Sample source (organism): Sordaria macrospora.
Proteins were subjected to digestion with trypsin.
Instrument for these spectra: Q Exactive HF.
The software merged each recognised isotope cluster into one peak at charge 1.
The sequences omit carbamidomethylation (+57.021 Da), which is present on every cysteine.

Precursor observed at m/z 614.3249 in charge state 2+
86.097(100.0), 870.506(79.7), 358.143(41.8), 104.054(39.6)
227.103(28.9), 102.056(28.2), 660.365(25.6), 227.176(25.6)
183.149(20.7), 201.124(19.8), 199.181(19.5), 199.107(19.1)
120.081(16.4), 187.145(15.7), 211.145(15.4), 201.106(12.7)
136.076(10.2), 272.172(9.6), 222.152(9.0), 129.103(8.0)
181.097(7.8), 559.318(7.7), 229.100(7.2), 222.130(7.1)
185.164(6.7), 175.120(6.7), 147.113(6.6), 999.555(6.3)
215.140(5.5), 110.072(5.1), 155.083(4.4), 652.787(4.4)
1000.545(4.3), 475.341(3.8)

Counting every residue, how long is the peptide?
Peptide length = 11 residues.

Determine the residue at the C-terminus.
That is arginine (R).

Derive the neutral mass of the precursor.
That works out to 1226.635 Da: (m/z − 1.00728) × 2.

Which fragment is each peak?
y1 = 175.120, y2 = 272.172, y5 = 559.318, y6 = 660.365, y8 = 870.506, y9 = 999.555, b2 = 229.100, b3 = 358.143, a2 = 201.106, internal PI-CO = 183.149, internal IT-CO = 187.145, internal PE-CO = 199.107, internal SI = 201.124, internal PI = 211.145, internal IT = 215.140, internal PE = 227.103, immonium L/I = 86.097, immonium E = 102.056, immonium M = 104.054

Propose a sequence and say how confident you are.
- MPEPITSSIPR - very strong

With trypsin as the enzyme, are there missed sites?
No missed sites.

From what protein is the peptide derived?
RecA family profile 1 domain-containing protein (SMACR_02455, A0A8S8ZQL0), residues 315 to 325.

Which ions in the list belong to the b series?
b2 and b3.

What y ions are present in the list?
y1, y2, y5, y6, y8 and y9.